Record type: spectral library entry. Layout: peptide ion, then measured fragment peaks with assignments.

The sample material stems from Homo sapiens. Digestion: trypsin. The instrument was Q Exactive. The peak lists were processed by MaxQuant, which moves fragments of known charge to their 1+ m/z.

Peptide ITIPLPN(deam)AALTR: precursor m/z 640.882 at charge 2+
101.071	2,
102.055	5,
110.071	5,
115.087	1,
120.081	9,
129.102	7,
130.065	17,
130.086	2,
133.043	5,
136.076	17,
142.123	2,
147.112	2,
155.952	1,
159.092	2,
159.566	2,
170.060	2,
173.128	10,
175.119	8 (y(1)),
183.113	2,
183.149	41 (int(IP-CO)),
183.165	2,
187.144	11 (a(2)),
197.128	27 (b(2)-H2O),
211.144	22 (int(IP)),
215.139	20 (b(2)),
226.118	1,
262.119	2,
310.212	8 (b(3)-H2O),
355.173	2,
477.273	5 (y(9) 2+),
531.324	26 (y(5)),
533.815	3 (y(10) 2+),
638.289	1,
646.351	7 (y(6)),
726.378	2 (y(7)-NH3),
743.404	100 (y(7)),
843.428	2,
953.350	2,
953.541	63 (y(9)),
1295.844	2
Estimated confidence: almost certain

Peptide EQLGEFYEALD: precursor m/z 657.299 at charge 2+
96.813	11,
102.055	56 (a(1)),
120.081	30 (immonium F),
129.066	7,
129.102	8,
134.045	11 (y(1)),
136.076	100 (immonium Y),
138.054	7,
147.076	7,
157.133	30 (int(AL-CO)),
159.974	11,
185.128	24 (int(AL)),
187.071	11 (int(GE)),
201.086	8 (int(EA)),
204.087	9,
240.098	26 (b(2)-H2O),
244.165	30,
247.128	58 (y(2)),
258.107	24 (b(2)),
274.091	7,
283.143	9 (int(FY-CO)),
293.113	37 (int(YE)),
300.154	24 (y(3)-H2O),
311.139	10 (int(FY)),
334.139	23 (int(GEF)),
344.153	10,
353.180	41 (b(3)-H2O),
364.150	21 (int(YEA)),
410.201	21 (b(4)-H2O),
411.189	7 (b(4)-NH3),
440.179	12 (int(EFY)),
539.245	28 (b(5)-H2O),
557.256	14 (b(5)),
639.870	8,
686.310	10 (b(6)-H2O),
704.323	29 (b(6)),
776.353	9,
867.380	23 (b(7)),
996.429	10 (b(8)),
1187.029	7
Estimated confidence: almost certain

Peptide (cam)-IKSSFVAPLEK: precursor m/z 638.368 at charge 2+
98.096	3,
101.072	2,
102.055	7 (immonium E),
110.071	35,
120.081	28 (immonium F),
126.092	6,
129.102	51 (y(1)-H2O),
130.086	7 (y(1)-NH3),
133.043	8,
136.076	20,
141.102	11,
143.118	100 (a(1)),
144.102	2,
147.112	14 (y(1)),
159.878	2,
175.119	15,
178.053	4,
207.087	2,
225.098	8,
226.119	2,
242.185	3,
254.187	7,
258.144	3 (y(2)-H2O),
261.156	7,
276.155	6 (y(2)),
280.111	2,
299.207	12 (b(2)),
340.188	3 (int(PLE)),
386.239	3 (b(3)),
486.291	35 (y(4)),
510.876	2,
553.313	6 (y(10) 2+),
557.327	10 (y(5)),
680.304	3,
716.317	5,
745.343	2,
829.391	2,
977.530	29 (y(9)),
1105.611	3,
1167.482	4
Estimated confidence: highly likely

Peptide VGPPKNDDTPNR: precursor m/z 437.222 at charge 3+
102.055	23,
104.053	9,
106.049	14,
110.071	18,
116.017	8,
120.081	75,
127.087	56 (int(GP-CO)),
129.102	99 (a(2)),
130.086	11,
133.043	13,
136.076	26,
147.113	11,
155.081	48 (int(GP)),
157.097	33 (b(2)),
171.112	8,
173.092	12,
175.119	34 (y(1)),
186.123	11,
193.611	17 (y(3) 2+),
201.086	15,
210.024	21,
226.154	24 (a(3)),
267.083	8,
272.135	8 (y(2)-NH3),
292.169	8,
369.188	10 (y(3)-NH3),
386.214	82 (y(3)),
446.271	9,
487.262	52 (y(4)),
570.257	8,
584.311	7,
602.288	15 (y(5)),
661.347	14,
667.302	22 (int(PPKNDD)),
831.355	29 (y(7)),
959.450	19 (y(8)),
1038.490	12 (y(9)-H2O),
1056.503	100 (y(9)),
1153.558	82 (y(10)),
1210.578	44 (y(11))
Estimated confidence: almost certain